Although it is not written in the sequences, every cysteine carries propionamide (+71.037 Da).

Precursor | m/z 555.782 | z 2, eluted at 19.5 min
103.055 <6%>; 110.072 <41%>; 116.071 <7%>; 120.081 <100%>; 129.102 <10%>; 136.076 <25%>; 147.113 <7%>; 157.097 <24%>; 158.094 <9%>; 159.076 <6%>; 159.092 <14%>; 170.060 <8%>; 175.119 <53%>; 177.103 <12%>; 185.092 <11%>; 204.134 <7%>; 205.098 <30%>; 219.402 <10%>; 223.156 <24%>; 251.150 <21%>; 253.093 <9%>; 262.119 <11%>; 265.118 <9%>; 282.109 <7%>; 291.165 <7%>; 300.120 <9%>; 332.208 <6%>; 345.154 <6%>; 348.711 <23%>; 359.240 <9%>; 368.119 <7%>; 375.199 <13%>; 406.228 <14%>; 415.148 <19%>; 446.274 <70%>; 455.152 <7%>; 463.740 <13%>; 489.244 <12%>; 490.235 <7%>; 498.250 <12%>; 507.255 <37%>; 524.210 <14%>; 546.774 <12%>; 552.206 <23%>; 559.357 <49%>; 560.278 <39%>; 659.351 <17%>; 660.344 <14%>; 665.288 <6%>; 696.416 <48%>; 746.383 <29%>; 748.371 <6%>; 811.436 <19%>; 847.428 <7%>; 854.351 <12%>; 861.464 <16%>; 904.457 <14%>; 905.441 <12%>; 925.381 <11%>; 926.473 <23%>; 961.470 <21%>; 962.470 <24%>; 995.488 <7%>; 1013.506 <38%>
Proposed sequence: PSDDHISALR (99%)
Calculated monoisotopic mass: 1109.5465 Da
Share of listed intensity explained: 56%
Measured neutral mass: 1109.549 Da
Identified fragments:
103.055 <6%> [?]; 110.072 <41%> [immonium H]; 116.071 <7%> [?]; 120.081 <100%> [?]; 129.102 <10%> [?]; 136.076 <25%> [?]; 147.113 <7%> [?]; 157.097 <24%> [a2]; 158.094 <9%> [y1-NH3]; 159.076 <6%> [int SA]; 159.092 <14%> [?]; 170.060 <8%> [?]; 175.119 <53%> [y1]; 177.103 <12%> [?]; 185.092 <11%> [b2]; 204.134 <7%> [?]; 205.098 <30%> [?]; 219.402 <10%> [?]; 223.156 <24%> [int HI-CO]; 251.150 <21%> [int HI]; 253.093 <9%> [int DH]; 262.119 <11%> [?]; 265.118 <9%> [?]; 282.109 <7%> [b3-H2O]; 291.165 <7%> [?]; 300.120 <9%> [b3]; 332.208 <6%> [?]; 345.154 <6%> [?]; 348.711 <23%> [y6^2]; 359.240 <9%> [y3]; 368.119 <7%> [int DDH]; 375.199 <13%> [?]; 406.228 <14%> [y7^2]; 415.148 <19%> [b4]; 446.274 <70%> [y4]; 455.152 <7%> [int SDDH]; 463.740 <13%> [y8^2]; 489.244 <12%> [?]; 490.235 <7%> [?]; 498.250 <12%> [y9-H2O^2]; 507.255 <37%> [y9^2]; 524.210 <14%> [a5]; 546.774 <12%> [precursor-H2O^2]; 552.206 <23%> [b5]; 559.357 <49%> [y5]; 560.278 <39%> [?]; 659.351 <17%> [?]; 660.344 <14%> [?]; 665.288 <6%> [b6]; 696.416 <48%> [y6]; 746.383 <29%> [?]; 748.371 <6%> [?]; 811.436 <19%> [y7]; 847.428 <7%> [?]; 854.351 <12%> [?]; 861.464 <16%> [?]; 904.457 <14%> [?]; 905.441 <12%> [?]; 925.381 <11%> [?]; 926.473 <23%> [y8]; 961.470 <21%> [?]; 962.470 <24%> [?]; 995.488 <7%> [y9-H2O]; 1013.506 <38%> [y9]

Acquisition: Proteins were digested with trypsin. Source instrument: Q Exactive.